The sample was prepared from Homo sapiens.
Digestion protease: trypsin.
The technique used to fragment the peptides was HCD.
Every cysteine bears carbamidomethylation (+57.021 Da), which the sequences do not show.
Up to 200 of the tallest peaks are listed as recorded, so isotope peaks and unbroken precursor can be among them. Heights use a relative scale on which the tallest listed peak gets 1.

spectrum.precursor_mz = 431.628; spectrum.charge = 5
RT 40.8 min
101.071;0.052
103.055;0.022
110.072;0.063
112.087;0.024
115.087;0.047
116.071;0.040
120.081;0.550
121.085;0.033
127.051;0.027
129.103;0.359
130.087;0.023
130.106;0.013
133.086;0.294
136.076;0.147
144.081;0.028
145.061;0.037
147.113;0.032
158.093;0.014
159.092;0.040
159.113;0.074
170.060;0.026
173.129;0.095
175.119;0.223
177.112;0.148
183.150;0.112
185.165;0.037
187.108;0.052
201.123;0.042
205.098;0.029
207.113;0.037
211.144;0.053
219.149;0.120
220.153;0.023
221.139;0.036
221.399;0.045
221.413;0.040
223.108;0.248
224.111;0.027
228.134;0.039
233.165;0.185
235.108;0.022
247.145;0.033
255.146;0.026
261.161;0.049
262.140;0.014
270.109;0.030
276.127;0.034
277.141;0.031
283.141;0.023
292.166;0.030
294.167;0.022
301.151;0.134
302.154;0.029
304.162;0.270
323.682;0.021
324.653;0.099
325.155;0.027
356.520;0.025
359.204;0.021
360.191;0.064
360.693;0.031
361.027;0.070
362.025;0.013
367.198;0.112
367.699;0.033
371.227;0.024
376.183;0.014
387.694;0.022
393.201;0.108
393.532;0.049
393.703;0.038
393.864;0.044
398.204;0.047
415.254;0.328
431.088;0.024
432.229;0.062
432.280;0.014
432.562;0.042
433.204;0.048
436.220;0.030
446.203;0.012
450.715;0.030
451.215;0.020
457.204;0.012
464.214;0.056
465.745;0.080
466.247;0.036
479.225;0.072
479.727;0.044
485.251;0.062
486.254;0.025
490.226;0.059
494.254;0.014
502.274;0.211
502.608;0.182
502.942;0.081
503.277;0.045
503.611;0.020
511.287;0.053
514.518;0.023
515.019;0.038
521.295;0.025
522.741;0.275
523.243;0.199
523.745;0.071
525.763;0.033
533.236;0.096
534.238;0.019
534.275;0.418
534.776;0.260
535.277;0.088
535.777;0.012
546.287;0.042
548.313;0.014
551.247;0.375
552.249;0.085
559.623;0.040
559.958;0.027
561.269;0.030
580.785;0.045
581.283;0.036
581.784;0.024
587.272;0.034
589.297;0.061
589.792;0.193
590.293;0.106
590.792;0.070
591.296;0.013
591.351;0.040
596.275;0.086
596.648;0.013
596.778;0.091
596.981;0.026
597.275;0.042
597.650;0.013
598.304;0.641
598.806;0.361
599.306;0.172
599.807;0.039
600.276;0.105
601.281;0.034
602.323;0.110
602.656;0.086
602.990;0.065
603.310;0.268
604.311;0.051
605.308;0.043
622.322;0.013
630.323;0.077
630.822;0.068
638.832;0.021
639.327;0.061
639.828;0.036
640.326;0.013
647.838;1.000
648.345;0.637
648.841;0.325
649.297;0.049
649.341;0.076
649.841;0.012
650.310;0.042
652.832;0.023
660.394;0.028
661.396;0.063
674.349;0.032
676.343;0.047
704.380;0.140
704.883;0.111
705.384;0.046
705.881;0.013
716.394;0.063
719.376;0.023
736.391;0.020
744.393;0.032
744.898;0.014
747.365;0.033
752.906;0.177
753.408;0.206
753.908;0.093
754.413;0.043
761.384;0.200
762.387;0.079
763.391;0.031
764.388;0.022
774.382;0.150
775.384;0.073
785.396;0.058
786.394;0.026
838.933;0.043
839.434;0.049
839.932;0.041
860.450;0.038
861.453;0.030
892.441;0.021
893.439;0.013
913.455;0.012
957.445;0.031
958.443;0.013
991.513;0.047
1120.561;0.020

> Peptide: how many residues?
18 amino acid residues.

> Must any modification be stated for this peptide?
None to report.

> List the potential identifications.
VSYKGDPIVQHRPMLEER
Confidence: 99%

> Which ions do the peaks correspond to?
101.071: imm. Q; 110.072: imm. H; 112.087: imm. R-17; 136.076: imm. Y; 158.093: y1-17; 159.113: a2; 175.119: y1; 187.108: b2; 270.109: internal GDP; 301.151: internal KGD; 302.154: internal KGD 13C; 304.162: y2; 356.520: y8^3; 387.694: y6^2; 398.204: internal KGDP; 436.220: internal SYKG; 464.214: internal YKGD; 465.745: y7^2; 466.247: y7^2 13C; 502.274: y12^3; 502.608: y12^3 13C; 502.942: y12^3 13C2; 503.277: y12^3 13C3; 521.295: internal VQHR; 525.763: y8-17^2; 534.275: y8^2; 534.776: y8^2 13C; 535.277: y8^2 13C2; 535.777: y8^2 13C3; 546.287: y4; 559.623: y14^3; 559.958: y14^3 13C; 589.297: y9-18^2; 589.792: y9-17^2; 590.293: y9-17^2 13C; 590.792: y9-17^2 13C2; 591.296: y9-17^2 13C3; 598.304: y9^2; 598.806: y9^2 13C; 599.306: y9^2 13C2; 599.807: y9^2 13C3; 602.323: y15^3; 602.656: y15^3 13C; 602.990: y15^3 13C2; 622.322: a6; 638.832: y10-18^2; 639.327: y10-17^2; 639.828: y10-17^2 13C; 640.326: y10-17^2 13C2; 647.838: y10^2; 648.345: y10^2 13C; 648.841: y10^2 13C2; 649.341: y10^2 13C3; 650.310: b6; 704.380: y11^2; 704.883: y11^2 13C; 705.384: y11^2 13C2; 705.881: y11^2 13C3; 719.376: a7; 744.393: y12-17^2; 744.898: y12-17^2 13C; 747.365: b7; 752.906: y12^2; 753.408: y12^2 13C; 753.908: y12^2 13C2; 754.413: y12^2 13C3; 774.382: y6; 775.384: y6 13C; 838.933: y14^2; 839.434: y14^2 13C; 839.932: y14^2 13C2; 860.450: b8; 861.453: b8 13C; 913.455: y7-17

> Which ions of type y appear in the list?
y1, y2, y4, y6, y7, y8, y9, y10, y11, y12, y14 and y15.